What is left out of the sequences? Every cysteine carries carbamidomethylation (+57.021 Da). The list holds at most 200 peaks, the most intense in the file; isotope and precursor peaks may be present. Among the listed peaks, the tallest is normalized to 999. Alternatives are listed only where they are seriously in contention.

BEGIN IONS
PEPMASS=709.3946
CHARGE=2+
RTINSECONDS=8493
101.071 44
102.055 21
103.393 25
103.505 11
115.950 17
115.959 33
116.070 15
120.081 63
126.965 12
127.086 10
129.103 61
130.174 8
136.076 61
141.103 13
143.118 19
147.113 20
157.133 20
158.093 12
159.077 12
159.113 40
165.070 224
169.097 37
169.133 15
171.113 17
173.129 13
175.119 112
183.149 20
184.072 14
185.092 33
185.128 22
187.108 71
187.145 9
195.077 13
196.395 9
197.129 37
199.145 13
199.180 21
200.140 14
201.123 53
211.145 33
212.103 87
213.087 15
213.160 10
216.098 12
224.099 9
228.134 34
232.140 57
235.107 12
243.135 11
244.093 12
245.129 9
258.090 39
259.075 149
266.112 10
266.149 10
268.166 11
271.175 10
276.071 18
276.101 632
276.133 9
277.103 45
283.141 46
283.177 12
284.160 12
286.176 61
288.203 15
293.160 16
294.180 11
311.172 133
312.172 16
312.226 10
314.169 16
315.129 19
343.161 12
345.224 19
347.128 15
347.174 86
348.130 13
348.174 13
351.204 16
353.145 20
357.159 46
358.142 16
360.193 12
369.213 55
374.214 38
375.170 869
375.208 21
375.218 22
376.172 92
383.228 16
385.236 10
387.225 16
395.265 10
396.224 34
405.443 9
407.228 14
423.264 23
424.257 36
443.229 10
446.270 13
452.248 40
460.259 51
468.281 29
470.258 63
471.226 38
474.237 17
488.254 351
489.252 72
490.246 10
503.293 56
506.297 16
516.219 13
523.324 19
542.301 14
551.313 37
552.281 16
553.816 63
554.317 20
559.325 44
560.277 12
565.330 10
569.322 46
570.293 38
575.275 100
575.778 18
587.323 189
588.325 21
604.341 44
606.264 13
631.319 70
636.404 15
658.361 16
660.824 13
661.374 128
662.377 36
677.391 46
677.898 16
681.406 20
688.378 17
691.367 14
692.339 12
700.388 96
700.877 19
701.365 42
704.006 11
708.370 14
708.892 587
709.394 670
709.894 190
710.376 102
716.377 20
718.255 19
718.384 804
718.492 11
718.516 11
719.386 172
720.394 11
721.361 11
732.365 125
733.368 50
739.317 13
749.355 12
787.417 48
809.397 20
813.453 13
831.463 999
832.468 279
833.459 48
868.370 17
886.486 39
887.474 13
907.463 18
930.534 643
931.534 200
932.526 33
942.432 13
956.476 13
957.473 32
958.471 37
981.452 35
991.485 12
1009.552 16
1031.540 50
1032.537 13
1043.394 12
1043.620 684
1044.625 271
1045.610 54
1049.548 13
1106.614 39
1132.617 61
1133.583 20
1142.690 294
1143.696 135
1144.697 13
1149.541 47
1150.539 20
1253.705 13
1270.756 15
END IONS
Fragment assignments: 175.12: y1 +R; 232.14: y2 +G; 345.22: y3 +L; 446.27: y4 +T; 503.29: y5 +G; 604.34: y6 +T; 718.38: y8 +GG; 831.46: y9 +L; 930.53: y10 +V; 1043.62: y11 +L; 1142.69: y12 +V; 1270.76: y13 +Q; 276.10: b2 +M(ox)Q; 375.17: b3 +V; 488.25: b4 +L; 587.32: b5 +V; 158.09: y1-NH3; 813.45: y9-H2O; 407.23: y9-H2O^2; 212.10: b2-CH4SO; 258.09: b2-H2O; 259.08: b2-NH3; 311.17: b3-CH4SO; 357.16: b3-H2O; 358.14: b3-NH3; 424.26: b4-CH4SO; 471.23: b4-NH3; 523.32: b5-CH4SO; 570.29: b5-NH3; 636.40: b6-CH4SO; 347.17: a3; 460.26: a4; 559.33: a5; 700.39: precursor-H2O^2; 700.88: precursor-NH3^2; 709.39: precursor^2; 143.12: int. LG-CO; 159.08: int. GT; 171.11: int. LG; 200.14: int. QV-CO; 213.16: int. VL; 216.10: int. GGT; 228.13: int. QV; 312.23: int. VLV; 101.07: immonium Q; 277.10: b2+i; 312.17: b3-CH4SO+i; 348.17: a3+i; 376.17: b3+i; 588.33: b5+i; 709.89: precursor^2+i; 719.39: y8+i; 720.39: y8+2i; 832.47: y9+i; 931.53: y10+i; 1044.63: y11+i; 1143.70: y12+i; 1144.70: y12+2i
Best match: M(ox)QVLVLGGTGTLGR
P(correct): 99%
Elemental formula: C60H108N18O19S; Mass error: -0.9 ppm; Share of listed intensity explained: 67%; Backbone bonds with an ion: 12 of 13; Measured neutral mass: 1416.775 Da
Likely also present: SVVTTVVTAADAAGR [z=2] - 187.11: b2; 286.18: b3; 374.21: y4; 387.23: b4; 560.28: y6; 631.32: y7; 732.37: y8

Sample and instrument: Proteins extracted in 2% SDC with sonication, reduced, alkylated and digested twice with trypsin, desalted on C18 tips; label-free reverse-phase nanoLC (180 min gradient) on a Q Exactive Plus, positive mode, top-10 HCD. Experimental condition: organism: Synechococcus; treatment: cyanophage infection. Digestion was done with trypsin. The experiment used HCD for fragmentation.